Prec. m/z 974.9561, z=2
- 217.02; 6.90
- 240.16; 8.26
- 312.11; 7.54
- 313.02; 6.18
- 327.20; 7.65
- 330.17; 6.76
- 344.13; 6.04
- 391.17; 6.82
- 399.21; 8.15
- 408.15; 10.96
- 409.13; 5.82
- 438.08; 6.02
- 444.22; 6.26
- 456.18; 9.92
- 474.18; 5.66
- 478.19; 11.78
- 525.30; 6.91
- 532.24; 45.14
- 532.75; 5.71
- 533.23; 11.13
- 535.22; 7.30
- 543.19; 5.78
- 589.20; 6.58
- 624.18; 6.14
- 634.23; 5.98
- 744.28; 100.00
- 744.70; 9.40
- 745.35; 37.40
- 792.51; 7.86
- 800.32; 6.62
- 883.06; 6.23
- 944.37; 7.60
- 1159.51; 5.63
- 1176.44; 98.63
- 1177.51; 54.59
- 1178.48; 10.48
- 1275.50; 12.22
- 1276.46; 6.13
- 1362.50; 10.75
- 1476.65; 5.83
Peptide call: GSLSELSVPYGDPDGNWR, probability 90%
Modified residues: none
Molecular formula: C85H125N23O30
Precursor error: +0.7 ppm
Intensity explained: 63%
Bonds covered: 6 of 17
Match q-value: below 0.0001
Measured neutral mass: 1947.898 Da
Order not fixed by the main ion series: G1-E5, P9-D12, P13-D14, G15-R18
Marked peaks: 240.16 = b3-H2O, 327.20 = b4-H2O, 344.13 = y2-NH3, 456.18 = b5-H2O, 474.18 = b5, 532.24 = y4, 589.20 = y10(2+), 744.28 = y6, 1159.51 = y10-NH3, 1176.44 = y10, 1177.51 = y10 M+1, 1275.50 = y11, 1276.46 = y11 M+1, 1362.50 = y12

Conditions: Biological source: Trichodesmium erythraeum IMS101. The sample: strain: IMS101. The digesting enzyme was trypsin. Spectra from Orbitrap Fusion. Fragment tolerance: 0.5 m/z.